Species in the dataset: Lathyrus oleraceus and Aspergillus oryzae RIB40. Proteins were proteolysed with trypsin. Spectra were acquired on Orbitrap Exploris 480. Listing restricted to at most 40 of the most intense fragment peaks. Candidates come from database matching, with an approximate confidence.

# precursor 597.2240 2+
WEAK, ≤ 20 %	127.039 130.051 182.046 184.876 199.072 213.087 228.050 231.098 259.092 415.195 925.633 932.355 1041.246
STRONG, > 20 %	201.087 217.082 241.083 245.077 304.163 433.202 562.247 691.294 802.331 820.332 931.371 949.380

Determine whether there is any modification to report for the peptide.
None to report.

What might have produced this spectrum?
EDEEEEEER
Reliability: confident, 99%

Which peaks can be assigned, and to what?
304.16 (y2+), 433.20 (y3+), 562.25 (y4+), 691.29 (y5+), 820.33 (y6+), 949.38 (y7+), 245.08 (b2+), 415.20 (y3-H2O+), 802.33 (y6-H2O+), 931.37 (y7-H2O+), 932.36 (y7-NH3+), 217.08 (a2+), 231.10 (int(EE-CO)), 241.08 (int(EE-H2O)), 259.09 (int(EE))

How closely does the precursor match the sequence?
Expected m/z 597.2257; deviation -2.8 ppm.

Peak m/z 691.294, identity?
The signal at m/z 691.294 is annotated y5+: the last 5 residues (EEEER), charge 1+.